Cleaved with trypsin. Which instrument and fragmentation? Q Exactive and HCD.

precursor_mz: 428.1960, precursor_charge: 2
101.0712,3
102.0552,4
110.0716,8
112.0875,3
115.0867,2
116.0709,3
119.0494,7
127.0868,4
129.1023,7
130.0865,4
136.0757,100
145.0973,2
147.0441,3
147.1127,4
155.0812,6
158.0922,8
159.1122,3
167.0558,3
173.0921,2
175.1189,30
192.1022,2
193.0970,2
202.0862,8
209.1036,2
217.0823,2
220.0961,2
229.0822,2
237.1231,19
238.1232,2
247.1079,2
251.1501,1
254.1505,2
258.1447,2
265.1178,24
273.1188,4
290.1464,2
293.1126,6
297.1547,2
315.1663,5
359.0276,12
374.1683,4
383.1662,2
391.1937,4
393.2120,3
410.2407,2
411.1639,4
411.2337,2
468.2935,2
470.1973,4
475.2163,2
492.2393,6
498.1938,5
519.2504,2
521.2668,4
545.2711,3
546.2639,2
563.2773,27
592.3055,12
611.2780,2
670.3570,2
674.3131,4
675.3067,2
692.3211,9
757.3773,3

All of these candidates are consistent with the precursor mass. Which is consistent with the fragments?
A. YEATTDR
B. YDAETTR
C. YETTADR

A
Ion matches (b and y): 7 for A, 2 for B and 5 for C.

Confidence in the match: confident
Labelled peaks: 102.0552 (E immonium), 112.0875 (R-NH3 immonium), 136.0757 (Y immonium), 145.0973 (internal-AT-CO), 155.0812 (internal-AT-H2O), 158.0922 (y1-NH3), 173.0921 (internal-AT), 175.1189 (y1), 217.0823 (internal-TD), 265.1178 (a2), 273.1188 (y2-NH3), 290.1464 (y2), 293.1126 (b2), 374.1683 (y3-NH3), 391.1937 (y3), 475.2163 (y4-NH3), 492.2393 (y4), 545.2711 (y5-H2O), 563.2773 (y5), 674.3131 (y6-H2O), 692.3211 (y6)